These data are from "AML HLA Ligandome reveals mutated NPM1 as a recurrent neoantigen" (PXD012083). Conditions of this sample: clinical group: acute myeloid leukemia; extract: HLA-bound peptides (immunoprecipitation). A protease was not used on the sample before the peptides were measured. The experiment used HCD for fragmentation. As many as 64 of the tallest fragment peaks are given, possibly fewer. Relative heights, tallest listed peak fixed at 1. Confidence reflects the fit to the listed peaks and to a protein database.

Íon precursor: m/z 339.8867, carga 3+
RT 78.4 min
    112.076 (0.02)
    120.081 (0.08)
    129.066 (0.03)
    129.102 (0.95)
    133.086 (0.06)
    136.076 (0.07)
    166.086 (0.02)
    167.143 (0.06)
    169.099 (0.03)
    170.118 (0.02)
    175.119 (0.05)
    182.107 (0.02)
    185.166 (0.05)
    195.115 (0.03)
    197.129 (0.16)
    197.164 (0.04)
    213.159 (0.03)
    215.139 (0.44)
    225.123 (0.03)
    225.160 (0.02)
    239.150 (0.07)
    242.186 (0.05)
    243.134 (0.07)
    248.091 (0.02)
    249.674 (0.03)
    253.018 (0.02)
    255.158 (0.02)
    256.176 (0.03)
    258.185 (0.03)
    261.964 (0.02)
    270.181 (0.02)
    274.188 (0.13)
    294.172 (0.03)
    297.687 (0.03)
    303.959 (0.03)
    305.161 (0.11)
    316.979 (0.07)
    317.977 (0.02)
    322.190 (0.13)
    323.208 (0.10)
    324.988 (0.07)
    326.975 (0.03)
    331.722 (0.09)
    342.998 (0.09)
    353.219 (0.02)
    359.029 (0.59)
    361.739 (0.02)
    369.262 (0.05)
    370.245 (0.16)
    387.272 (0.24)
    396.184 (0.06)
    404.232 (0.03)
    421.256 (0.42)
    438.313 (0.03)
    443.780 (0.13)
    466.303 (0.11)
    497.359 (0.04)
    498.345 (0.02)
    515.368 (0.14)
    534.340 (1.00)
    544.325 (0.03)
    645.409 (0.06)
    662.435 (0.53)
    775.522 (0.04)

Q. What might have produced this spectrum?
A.
  IELKLVRF - confident, 99%

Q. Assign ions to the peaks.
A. {"y1": 166.086, "y2": 322.190, "y3": 421.256, "y4": 534.340, "y5": 662.435, "y5++": 331.722, "y6": 775.522, "b2": 243.134, "y2-NH3": 305.161, "y3-NH3": 404.232, "y5-NH3": 645.409, "y5-NH3++": 323.208, "y7-H2O++": 443.780, "b2-H2O": 225.123, "b4-H2O": 466.303, "a2": 215.139, "internal LV-CO": 185.166, "internal LV": 213.159, "internal LK": 242.186, "internal VR": 256.176, "internal LVR": 369.262, "internal KLVR": 497.359, "F immonium": 120.081}

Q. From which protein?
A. Histone acetyltransferase type B catalytic subunit (HAT1, O14929), residues 33 to 40.

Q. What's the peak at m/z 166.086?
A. m/z 166.086: y1, the last residue (F), charge 1+.

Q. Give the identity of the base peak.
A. m/z: 534.340 | Ion: y4 | Description: the last 4 residues (LVRF), charge 1+

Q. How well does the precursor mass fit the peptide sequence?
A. Taking 339.8867 as the calculated m/z, the error equals 0.0 ppm.